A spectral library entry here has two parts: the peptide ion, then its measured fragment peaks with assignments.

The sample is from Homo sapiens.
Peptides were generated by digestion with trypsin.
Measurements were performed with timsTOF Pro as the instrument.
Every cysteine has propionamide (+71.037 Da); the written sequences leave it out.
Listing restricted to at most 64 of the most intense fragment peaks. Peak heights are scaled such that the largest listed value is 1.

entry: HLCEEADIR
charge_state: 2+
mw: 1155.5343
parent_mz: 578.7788
data:
  906.3967: 1.00  # y7
  1156.5424: 0.70  # precursor
  1019.4805: 0.49  # y8
  288.2029: 0.47  # y2
  869.3419: 0.34  # b7
  732.3511: 0.19  # y6
  251.1515: 0.13  # b2
  223.1570: 0.10  # a2
  517.7518: 0.10
  620.2139: 0.09
  732.2872: 0.07
  603.3130: 0.06  # y5
  433.1422: 0.05
  546.7876: 0.05
  570.2707: 0.05  # precursor-NH3++
  835.3690: 0.04
  619.2031: 0.04
  271.1748: 0.04  # y2-NH3
  714.3531: 0.04  # y6-H2O
  302.1590: 0.04  # y5++
  526.2444: 0.04  # a4
  449.2348: 0.04
  683.2866: 0.04  # b5
  554.2347: 0.04  # b4
  407.1837: 0.04  # b3-H2O
  754.3167: 0.03  # b6
  889.3749: 0.03  # y7-NH3
  507.1746: 0.03
  276.1029: 0.03
  1062.5138: 0.03
  425.1928: 0.03  # b3
  397.1886: 0.03
  474.2699: 0.03  # y4
  304.0994: 0.03
  851.3358: 0.02  # b7-H2O
  282.1799: 0.02
  784.4096: 0.02
  786.3572: 0.02
  427.1784: 0.02
  528.2033: 0.02
  802.3897: 0.02
  869.4285: 0.02
  546.2850: 0.02
  541.2742: 0.02
  434.1625: 0.02
  457.2241: 0.02
  408.7304: 0.02
  686.2842: 0.02
  381.1480: 0.02
  841.3607: 0.02
  888.3949: 0.02  # y7-H2O
  526.7593: 0.02
  685.3094: 0.02
  333.1376: 0.02  # b5-H2O++
  457.2409: 0.02  # y4-NH3
  726.3226: 0.02  # a6
  489.2500: 0.02
  385.2281: 0.02
  453.7051: 0.02  # y7++
  1019.0567: 0.02
  288.2137: 0.02
  665.2798: 0.02  # b5-H2O
  522.2736: 0.02
  343.2374: 0.02
Estimated probability: 99%

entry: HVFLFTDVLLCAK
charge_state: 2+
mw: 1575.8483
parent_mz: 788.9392
data:
  1576.8578: 1.00  # precursor
  1340.7239: 0.44  # y11
  933.5084: 0.28  # y8
  1573.7877: 0.24
  743.3956: 0.24
  384.2023: 0.22  # b3
  737.3867: 0.21
  1072.5562: 0.19
  596.8611: 0.18
  497.2882: 0.17  # b4
  559.3219: 0.17
  915.4721: 0.16
  860.4310: 0.16  # b7
  544.2839: 0.16
  1193.6531: 0.13  # y10
  959.5056: 0.12  # b8
  237.1348: 0.12  # b2
  832.4504: 0.12  # y7
  880.4763: 0.11
  809.4584: 0.11
  505.2859: 0.11  # y4
  334.1097: 0.11
  540.2434: 0.10
  525.2663: 0.10
  917.4853: 0.10
  845.4316: 0.10
  663.3578: 0.10
  277.1181: 0.09
  1580.8574: 0.09
  844.4283: 0.09
  521.3047: 0.09
  358.2101: 0.09
  670.3172: 0.09
  1035.5480: 0.09
  308.1951: 0.08
  618.3622: 0.08  # y5
  548.3354: 0.07
  1028.5381: 0.07
  393.2003: 0.07
  538.3101: 0.07
  552.2969: 0.07
  757.3745: 0.07
  1083.5994: 0.07
  1080.5944: 0.07  # y9
  586.3290: 0.07
  964.4556: 0.07
  699.4050: 0.07
  1440.7913: 0.07
  563.3606: 0.07
  967.4736: 0.06
  1221.6248: 0.06
  908.4759: 0.06
  922.4653: 0.06
  1158.5831: 0.06
  209.1422: 0.06  # a2
  502.2659: 0.06
  857.4343: 0.06
  392.1964: 0.06  # y3
  590.2647: 0.06
  672.4130: 0.06
  907.4820: 0.06
  771.4672: 0.06
  1082.5884: 0.06
  651.6489: 0.06
Estimated probability: 99%

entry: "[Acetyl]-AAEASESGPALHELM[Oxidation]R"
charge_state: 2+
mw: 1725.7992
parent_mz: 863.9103
data:
  1726.8197: 1.00
  1724.8788: 0.60
  1727.9545: 0.23
  272.1724: 0.22
  976.5264: 0.16
  1708.7990: 0.14
  1134.5914: 0.11
  1248.6378: 0.10
  366.1299: 0.10
  832.4044: 0.10
  1039.5365: 0.09  # y9
  701.3336: 0.09  # y5
  1063.5508: 0.09
  385.1744: 0.09  # b4
  1455.6692: 0.08
  1413.6940: 0.07  # y13
  978.4585: 0.07
  564.2844: 0.07  # y4
  664.2994: 0.06
  1106.5323: 0.06
  653.3031: 0.06
  766.3782: 0.05
  405.2143: 0.05
  435.2377: 0.05  # y3
  1725.7202: 0.05
  751.3271: 0.05
  320.1672: 0.04
  524.2540: 0.04
  1292.6437: 0.04
  576.2455: 0.04
  854.4344: 0.04
  814.4329: 0.04  # y6
  865.8389: 0.04
  671.8242: 0.03  # y12++
  1617.7906: 0.03
  688.2758: 0.03  # b7
  709.3194: 0.03
  1062.5723: 0.03  # y10-CH4SO
  371.2432: 0.03  # y3-CH4SO
  1207.5751: 0.03
  647.2706: 0.03
  772.8648: 0.03
  856.9141: 0.03
  821.8480: 0.03
  472.2007: 0.03  # b5
  480.2430: 0.03
  1191.6283: 0.03
  649.3172: 0.03
  975.5378: 0.03  # y9-CH4SO
  624.8224: 0.03
  314.1341: 0.03  # b3
  637.3113: 0.03
  707.3433: 0.02  # y13++
  584.2328: 0.02
  1126.5647: 0.02  # y10
  636.2966: 0.02
  735.3234: 0.02
  1613.7632: 0.02  # y15
  725.3685: 0.02
  583.2390: 0.02  # b6-H2O
  1255.6194: 0.02  # y11
  918.5328: 0.02
  454.1940: 0.02  # b5-H2O
  500.2817: 0.02  # y4-CH4SO
Estimated probability: 99%